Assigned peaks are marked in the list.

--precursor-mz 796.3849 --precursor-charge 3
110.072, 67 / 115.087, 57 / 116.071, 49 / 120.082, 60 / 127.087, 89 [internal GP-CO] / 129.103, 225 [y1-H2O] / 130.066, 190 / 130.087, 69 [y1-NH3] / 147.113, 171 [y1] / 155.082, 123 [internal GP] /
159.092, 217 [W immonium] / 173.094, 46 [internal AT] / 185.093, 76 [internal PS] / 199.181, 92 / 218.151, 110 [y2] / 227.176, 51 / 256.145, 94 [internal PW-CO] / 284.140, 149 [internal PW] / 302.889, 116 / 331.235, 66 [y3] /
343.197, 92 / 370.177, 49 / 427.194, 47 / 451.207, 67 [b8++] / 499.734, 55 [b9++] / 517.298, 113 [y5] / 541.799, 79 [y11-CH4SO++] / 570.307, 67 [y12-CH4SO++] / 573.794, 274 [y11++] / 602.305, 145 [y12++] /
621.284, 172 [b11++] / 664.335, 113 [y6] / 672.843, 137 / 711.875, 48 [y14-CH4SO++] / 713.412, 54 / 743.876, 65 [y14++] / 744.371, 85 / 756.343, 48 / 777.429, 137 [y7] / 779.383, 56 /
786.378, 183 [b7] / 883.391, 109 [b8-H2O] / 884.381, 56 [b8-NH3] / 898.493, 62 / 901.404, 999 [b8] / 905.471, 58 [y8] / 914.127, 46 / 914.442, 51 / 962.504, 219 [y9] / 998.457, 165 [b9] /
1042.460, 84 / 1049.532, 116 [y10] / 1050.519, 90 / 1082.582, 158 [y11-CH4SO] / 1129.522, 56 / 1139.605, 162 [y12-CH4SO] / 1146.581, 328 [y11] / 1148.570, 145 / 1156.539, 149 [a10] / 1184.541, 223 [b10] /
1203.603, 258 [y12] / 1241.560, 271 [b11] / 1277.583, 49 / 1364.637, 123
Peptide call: VREATNDDPWGPSGQLM[Oxidation]GEIAK 99%
Elemental formula: C101H159N29O36S
Theoretical neutral mass: 2386.1223 Da
Precursor error: +4.4 ppm
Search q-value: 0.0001
Source protein: Clathrin interactor 1 (CLINT1, Q14677)
Residues: 28-49
Species: Homo sapiens
Precursor neutral mass: 2386.133 Da

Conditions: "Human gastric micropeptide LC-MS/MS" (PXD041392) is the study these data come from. The sample derives from Homo sapiens. Cleavage enzyme: trypsin. MS instrument: Orbitrap Fusion Lumos | fragmentation: HCD.